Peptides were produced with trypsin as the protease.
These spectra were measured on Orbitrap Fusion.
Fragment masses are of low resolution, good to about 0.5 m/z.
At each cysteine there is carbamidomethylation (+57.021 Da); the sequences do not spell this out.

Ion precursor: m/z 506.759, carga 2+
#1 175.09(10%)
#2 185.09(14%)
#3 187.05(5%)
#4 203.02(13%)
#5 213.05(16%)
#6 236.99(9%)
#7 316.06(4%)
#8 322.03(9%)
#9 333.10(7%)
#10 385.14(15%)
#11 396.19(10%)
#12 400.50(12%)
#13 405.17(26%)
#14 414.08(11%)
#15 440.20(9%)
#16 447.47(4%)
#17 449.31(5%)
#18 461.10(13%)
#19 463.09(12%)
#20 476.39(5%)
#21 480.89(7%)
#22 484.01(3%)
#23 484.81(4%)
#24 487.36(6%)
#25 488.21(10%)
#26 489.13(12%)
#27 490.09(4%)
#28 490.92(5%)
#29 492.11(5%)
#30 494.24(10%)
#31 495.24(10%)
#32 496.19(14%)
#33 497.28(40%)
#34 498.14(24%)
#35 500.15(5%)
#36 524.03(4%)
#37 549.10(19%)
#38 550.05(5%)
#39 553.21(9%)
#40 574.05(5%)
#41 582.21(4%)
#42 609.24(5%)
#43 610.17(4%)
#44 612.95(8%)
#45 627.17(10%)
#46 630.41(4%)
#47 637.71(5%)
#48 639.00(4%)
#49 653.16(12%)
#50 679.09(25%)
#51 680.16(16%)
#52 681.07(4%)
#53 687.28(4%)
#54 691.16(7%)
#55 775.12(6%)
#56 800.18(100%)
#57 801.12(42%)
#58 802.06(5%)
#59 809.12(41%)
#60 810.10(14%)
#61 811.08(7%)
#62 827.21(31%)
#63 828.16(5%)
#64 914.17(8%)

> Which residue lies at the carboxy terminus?
The residue is arginine (R).

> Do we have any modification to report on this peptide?
None to report.

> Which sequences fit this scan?
VIFESDFR
Probability correct: 95%

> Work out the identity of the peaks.
ion	m/z
y1	175.09
a2	185.09
b2	213.05
y2	322.03
y6(2+)	400.50
b4	489.13
b4 isotope	490.09
prec-H2O(2+)	497.28
y4	524.03
y5	653.16
b6	691.16
y6	800.18
y6 isotope	801.12

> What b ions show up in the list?
b2, b4 and b6.

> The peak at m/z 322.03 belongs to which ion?
Peak at m/z 322.03, assigned y2: the last 2 residues (FR), charge 1+.